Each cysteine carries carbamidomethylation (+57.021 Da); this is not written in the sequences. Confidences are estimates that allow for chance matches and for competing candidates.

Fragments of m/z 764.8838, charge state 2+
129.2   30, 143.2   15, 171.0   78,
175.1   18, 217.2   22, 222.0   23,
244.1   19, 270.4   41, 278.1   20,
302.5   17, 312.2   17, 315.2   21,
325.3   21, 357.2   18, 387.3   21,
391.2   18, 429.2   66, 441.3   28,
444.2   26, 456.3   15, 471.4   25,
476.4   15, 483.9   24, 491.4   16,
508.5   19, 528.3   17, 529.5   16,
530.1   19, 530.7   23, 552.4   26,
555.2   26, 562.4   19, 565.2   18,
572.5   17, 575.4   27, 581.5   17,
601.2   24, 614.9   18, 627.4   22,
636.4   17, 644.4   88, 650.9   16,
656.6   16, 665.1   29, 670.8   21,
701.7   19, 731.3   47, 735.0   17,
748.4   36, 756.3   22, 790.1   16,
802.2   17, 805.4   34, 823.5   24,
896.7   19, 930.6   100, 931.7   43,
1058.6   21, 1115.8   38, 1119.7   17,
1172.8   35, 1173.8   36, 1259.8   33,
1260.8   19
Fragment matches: y(10)+ = 930.6, y(6)+ = 644.4, y(7)+ = 731.3, y(10)+ isotope = 931.7, b(3)+ = 270.4, y(13)+ = 1115.8, y(14)+ = 1172.8, y(15)+ = 1259.8, y(1)-H2O+ = 129.2, b(6)+ = 471.4, p-H2O++ = 756.3, y(12)+ = 1058.6, y(15)+ isotope = 1260.8, y(12)++ = 530.1, b(7)+ = 528.3, b(8)-H2O+ = 581.5, b(9)+ = 656.6, y(4)+ = 476.4
Candidates, best first:
1. VAVSGGGAGAASPAAEEK [99%]
Precursor mass error: +0.1 ppm | Share of listed intensity explained: 37% | Source protein: Large ribosomal subunit protein bL12 (rplL, Q9RST0) | Protein's organism: Deinococcus radiodurans | Stretches of unproven order: V1-V3, P13-A14, A15-K18

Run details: The biological material was derived from Deinococcus radiodurans R1 = ATCC 13939 = DSM 20539. The digest was prepared with trypsin. Fragmented using HCD. MS2 resolution: low (0.5 m/z tolerance).